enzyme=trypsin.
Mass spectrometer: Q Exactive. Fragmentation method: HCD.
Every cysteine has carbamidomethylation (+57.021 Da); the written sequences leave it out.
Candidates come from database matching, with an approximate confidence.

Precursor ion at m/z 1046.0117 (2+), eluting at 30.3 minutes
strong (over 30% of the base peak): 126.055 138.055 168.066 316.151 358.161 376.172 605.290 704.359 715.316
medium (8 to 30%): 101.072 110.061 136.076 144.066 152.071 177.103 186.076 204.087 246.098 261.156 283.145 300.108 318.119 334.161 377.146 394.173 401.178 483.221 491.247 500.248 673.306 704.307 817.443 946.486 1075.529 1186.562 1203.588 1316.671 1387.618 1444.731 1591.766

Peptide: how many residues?
The peptide has 18 residues.

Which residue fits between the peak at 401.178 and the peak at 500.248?
A residue mass of 99.068, that of valine (V), matches the observed gap of 99.070.

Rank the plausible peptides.
ASQNVM[+15.9949]QLQEEIVNTENK
Assignment confidence: 99%

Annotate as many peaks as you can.
imm. Q at 101.072, y(2)+ at 261.156, b(4)+ at 401.178, b(5)-NH3+ at 483.221, y(4)+ at 491.247, b(5)+ at 500.248, y(5)+ at 605.290, y(6)+ at 704.359, y(7)+ at 817.443, y(8)+ at 946.486, y(9)+ at 1075.529, y(10)-NH3+ at 1186.562, y(10)+ at 1203.588, y(11)+ at 1316.671, y(12)+ at 1444.731, y(13)+ at 1591.766

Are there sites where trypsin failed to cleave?
Missed cleavages: none.